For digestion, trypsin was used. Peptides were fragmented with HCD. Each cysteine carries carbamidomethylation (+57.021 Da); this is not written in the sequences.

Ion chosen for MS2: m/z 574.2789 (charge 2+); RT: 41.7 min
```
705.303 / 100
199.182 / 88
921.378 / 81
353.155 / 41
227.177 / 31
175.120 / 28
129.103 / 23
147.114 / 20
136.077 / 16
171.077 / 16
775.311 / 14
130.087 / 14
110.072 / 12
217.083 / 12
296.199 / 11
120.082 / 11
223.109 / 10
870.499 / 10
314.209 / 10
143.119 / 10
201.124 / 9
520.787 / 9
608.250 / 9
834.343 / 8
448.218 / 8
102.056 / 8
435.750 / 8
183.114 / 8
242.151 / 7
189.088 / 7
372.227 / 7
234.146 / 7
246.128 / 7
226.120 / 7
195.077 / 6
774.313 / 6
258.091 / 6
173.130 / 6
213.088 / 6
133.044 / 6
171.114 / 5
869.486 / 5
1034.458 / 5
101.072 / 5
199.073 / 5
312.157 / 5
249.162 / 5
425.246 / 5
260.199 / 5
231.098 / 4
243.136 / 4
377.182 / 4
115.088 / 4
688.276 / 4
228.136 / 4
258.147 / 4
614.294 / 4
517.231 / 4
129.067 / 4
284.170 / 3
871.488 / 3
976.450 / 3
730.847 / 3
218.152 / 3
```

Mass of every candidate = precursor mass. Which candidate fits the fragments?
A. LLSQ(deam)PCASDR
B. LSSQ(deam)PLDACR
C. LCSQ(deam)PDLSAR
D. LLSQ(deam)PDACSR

Option A. A count of matched b and y ions gives 11 for A, 3 for B, 2 for C and 9 for D.

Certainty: confident
Interpreted peaks:
m/z 133.044: C(cam) immonium
m/z 173.130: internal LS-CO
m/z 175.120: y1
m/z 183.114: internal LS-H2O
m/z 189.088: internal SQ(deam)-CO
m/z 199.073: internal SQ(deam)-H2O
m/z 199.182: a2
m/z 201.124: internal LS
m/z 217.083: internal SQ(deam)
m/z 227.177: b2
m/z 258.091: internal PC
m/z 296.199: b3-H2O
m/z 314.209: b3
m/z 353.155: y6^2
m/z 377.182: y3
m/z 425.246: b4-H2O
m/z 448.218: y4
m/z 608.250: y5
m/z 688.276: y6-NH3
m/z 705.303: y6
m/z 834.343: y7
m/z 921.378: y8
m/z 1034.458: y9